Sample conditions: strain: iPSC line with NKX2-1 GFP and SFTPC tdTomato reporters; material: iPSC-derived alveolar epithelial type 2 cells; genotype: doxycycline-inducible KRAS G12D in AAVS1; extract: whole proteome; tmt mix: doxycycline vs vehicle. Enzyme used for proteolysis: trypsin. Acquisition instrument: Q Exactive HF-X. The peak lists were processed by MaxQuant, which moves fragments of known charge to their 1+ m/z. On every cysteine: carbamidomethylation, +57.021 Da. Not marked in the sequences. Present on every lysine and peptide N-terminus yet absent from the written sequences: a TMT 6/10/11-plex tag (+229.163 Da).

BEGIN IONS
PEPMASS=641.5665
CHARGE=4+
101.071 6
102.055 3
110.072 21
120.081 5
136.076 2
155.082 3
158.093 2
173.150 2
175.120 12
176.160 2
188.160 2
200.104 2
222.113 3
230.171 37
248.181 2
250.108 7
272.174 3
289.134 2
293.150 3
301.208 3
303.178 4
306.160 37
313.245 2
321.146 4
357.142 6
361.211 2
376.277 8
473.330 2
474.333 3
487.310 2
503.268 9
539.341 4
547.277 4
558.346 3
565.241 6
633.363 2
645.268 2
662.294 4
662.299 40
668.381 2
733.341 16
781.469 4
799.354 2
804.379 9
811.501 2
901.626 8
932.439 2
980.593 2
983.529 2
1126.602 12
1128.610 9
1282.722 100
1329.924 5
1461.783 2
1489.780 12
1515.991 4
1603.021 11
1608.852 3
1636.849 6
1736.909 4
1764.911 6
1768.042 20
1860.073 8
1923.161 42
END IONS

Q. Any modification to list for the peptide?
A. No modification to report.

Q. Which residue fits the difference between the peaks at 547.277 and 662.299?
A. The gap amounts to 115.022; the matching residue is aspartate (D) at residue mass 115.027.

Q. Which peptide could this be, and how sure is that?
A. MGEDAAQAEKFQHPGSDMR
Confidence in the match: confident, 99%

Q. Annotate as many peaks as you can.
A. immonium Q 101.071; immonium E 102.055; immonium H 110.072; immonium F 120.081; y1-17 158.093; y1 175.120; cleaved tag 230.171; y2-17 289.134; y2 306.160; int(PGSD) 357.142; b1 361.211; b3 547.277; int(AEK) 558.346; y5 565.241; y6-17 645.268; y6 662.294; b4 662.299; b5 733.341; y7 799.354; b6 804.379; b7 932.439; a10 1461.783; b10 1489.780; a11 1608.852; b11 1636.849; a12 1736.909; b12 1764.911

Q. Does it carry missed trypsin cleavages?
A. 1: after K10.